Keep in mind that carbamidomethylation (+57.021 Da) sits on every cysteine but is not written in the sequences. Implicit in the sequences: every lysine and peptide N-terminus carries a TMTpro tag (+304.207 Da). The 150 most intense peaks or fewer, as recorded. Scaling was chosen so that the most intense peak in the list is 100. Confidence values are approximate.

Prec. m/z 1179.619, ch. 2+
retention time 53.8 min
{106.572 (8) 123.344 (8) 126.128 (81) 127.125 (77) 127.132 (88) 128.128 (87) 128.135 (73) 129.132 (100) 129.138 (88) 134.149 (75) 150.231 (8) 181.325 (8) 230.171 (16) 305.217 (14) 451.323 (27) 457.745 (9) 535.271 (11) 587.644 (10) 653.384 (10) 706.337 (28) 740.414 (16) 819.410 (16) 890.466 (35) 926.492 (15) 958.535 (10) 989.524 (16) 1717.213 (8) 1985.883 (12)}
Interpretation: DDGNIAVGSWLWSSDK (0.99)
PTMs: only the fixed ones
Chemical formula: C93[13C]14H162N22[15N]4O33
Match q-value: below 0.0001
From protein: G-protein coupled receptor-associated sorting protein 1 (Gprasp1, Q5U4C1)
Protein positions: 894-909
Organism: Mus musculus
Residues the ladder does not order: D1-D2, G3-N4, G8-L11, S14-D15
Annotation:
- reporter ion, 126.13
- reporter ion, 127.13
- reporter ion, 127.13
- reporter ion, 128.13
- reporter ion, 128.14
- reporter ion, 129.13
- reporter ion, 129.14
- reporter ion, 134.15
- cleaved tag, 305.22
- y1, 451.32
- b2, 535.27
- y3, 653.38
- b4, 706.34
- y4, 740.41
- b5, 819.41
- b6, 890.47
- y5, 926.49
- b7, 989.52

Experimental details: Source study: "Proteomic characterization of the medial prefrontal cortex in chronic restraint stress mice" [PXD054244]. Origin (species): Mus musculus. For digestion, trypsin was used. The instrument used was Orbitrap Fusion Lumos.